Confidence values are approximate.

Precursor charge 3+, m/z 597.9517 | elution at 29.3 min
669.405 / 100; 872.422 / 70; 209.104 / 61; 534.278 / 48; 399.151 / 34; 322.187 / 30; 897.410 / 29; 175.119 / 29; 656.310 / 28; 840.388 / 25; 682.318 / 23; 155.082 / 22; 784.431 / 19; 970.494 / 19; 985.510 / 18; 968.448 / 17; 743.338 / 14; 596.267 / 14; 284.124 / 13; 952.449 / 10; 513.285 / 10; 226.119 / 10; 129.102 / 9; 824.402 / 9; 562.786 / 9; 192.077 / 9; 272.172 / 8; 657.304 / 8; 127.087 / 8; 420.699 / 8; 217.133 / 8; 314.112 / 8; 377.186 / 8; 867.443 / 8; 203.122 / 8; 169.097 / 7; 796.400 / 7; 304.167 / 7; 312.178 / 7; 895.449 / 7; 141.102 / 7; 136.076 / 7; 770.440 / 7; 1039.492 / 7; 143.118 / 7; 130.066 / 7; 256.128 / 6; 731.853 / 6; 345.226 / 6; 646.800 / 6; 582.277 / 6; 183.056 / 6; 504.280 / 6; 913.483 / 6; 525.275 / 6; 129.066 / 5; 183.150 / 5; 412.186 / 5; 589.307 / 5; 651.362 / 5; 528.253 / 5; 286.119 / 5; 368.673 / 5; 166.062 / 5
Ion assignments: 175.119 is y1; 596.267 is y4; 743.338 is y5; 840.388 is y6; 420.699 is y6(2+); 897.410 is y7; 968.448 is y8; 1039.492 is y9; 528.253 is b5; 656.310 is b7; 377.186 is b8(2+); 824.402 is b9; 412.186 is y6-NH3(2+); 368.673 is b8-NH3(2+); 136.076 is imm(Y)
Candidates:
1. GRDQAAGPAAGPFYEER - confident, 99%
Modified residues: none; Molecular formula: C77H114N24O26; Monoisotopic mass: 1790.8336 Da; Precursor error: -0.2 ppm; Intensity explained: 23%; Backbone bonds with an ion: 9 of 16; Protein: Uncharacterized protein (FRAAL3309, Q0RKK5)
Probable second peptide in the scan: AGPGEDPGAVGLR (2+, m/z 598.31): 129.066 is b2; 226.119 is b3; 345.226 is y3; 669.405 is y7; 784.431 is y8; 970.494 is y10

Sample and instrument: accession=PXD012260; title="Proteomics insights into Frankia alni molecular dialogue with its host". The biological source of the sample is Frankia alni ACN14a. Sample conditions: strain: ACN14a. Protein digestion was performed with trypsin. The measurements were made on Q Exactive.